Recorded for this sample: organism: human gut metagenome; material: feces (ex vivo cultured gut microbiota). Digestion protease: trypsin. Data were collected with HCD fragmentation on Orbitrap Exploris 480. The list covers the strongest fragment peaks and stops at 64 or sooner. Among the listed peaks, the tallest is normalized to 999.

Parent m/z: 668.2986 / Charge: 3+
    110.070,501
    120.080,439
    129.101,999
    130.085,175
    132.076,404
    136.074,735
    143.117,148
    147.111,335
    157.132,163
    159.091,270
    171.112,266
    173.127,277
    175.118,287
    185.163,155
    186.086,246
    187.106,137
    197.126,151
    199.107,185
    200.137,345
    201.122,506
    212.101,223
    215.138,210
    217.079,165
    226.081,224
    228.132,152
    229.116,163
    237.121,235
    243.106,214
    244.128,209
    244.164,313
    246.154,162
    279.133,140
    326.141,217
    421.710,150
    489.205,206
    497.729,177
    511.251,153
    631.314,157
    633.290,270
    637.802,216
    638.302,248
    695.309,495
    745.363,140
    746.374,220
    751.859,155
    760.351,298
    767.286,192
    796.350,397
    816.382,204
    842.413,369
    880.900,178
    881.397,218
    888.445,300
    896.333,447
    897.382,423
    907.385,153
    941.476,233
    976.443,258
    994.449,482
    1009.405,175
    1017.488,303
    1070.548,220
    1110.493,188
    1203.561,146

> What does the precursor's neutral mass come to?
2001.874 Da, found by subtracting 1.00728 from the m/z and multiplying the difference by 3.

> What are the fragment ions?
mz,ion
175.12,y1 +R
695.31,y6
796.35,y7 +T
897.38,y8 +T
994.45,y9 +P
497.73,y9^2
326.14,b3 +STH
489.21,b4 +Y
767.29,b6 +YD
896.33,b7 +E
1009.41,b8 +L
976.44,y9-18
110.07,imm H
136.07,imm Y

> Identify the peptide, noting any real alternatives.
1) STHYYDELPTTGNEYGR - 0.99

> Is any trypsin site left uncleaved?
Missed cleavages: none.

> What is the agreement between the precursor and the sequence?
The calculated value is m/z 668.2974, and the resulting error is +1.8 ppm.

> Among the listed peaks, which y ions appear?
y1, y6, y7, y8 and y9.

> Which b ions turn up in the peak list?
b3, b4, b6, b7 and b8.